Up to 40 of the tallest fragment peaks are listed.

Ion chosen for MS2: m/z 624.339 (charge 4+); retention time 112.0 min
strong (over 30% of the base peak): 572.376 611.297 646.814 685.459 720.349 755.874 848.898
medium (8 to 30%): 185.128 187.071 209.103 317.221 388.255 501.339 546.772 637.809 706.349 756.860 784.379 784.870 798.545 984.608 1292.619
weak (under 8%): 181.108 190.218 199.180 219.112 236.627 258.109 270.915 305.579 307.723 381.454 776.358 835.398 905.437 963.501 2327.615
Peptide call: HAINREEIEEAFAGEIIALAGLK, 0.99
Modifications: none; Monoisotopic mass: 2493.3227 Da; Bond coverage: 14 of 22; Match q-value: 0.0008; From protein: Elongation factor G (fusA, A1B023); Taxon: Paracoccus denitrificans; Stretches of unproven order: H1-A2, I3-I8, G21-K23
Fragment ions:
181.108  a2
185.128  internal AI
187.071  internal GE
209.103  b2
219.112  internal AF
258.109  internal AGE
317.221  y3
388.255  y4
501.339  y5
546.772  b9²⁺
572.376  y6
611.297  b10²⁺
637.809  b11-H2O²⁺
646.814  b11²⁺
685.459  y7
720.349  b12²⁺
755.874  b13²⁺
784.379  b14²⁺
798.545  y8
848.898  b15²⁺
905.437  b16²⁺
963.501  b8
984.608  y10
1292.619  b11

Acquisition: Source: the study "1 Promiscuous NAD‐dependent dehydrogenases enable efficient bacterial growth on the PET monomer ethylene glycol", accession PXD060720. This one is from Paracoccus denitrificans SD1. Conditions of this sample: material: cells. Peptides were produced with trypsin as the protease. The measurements used Orbitrap Exploris 480 as the mass spectrometer and HCD for fragmentation.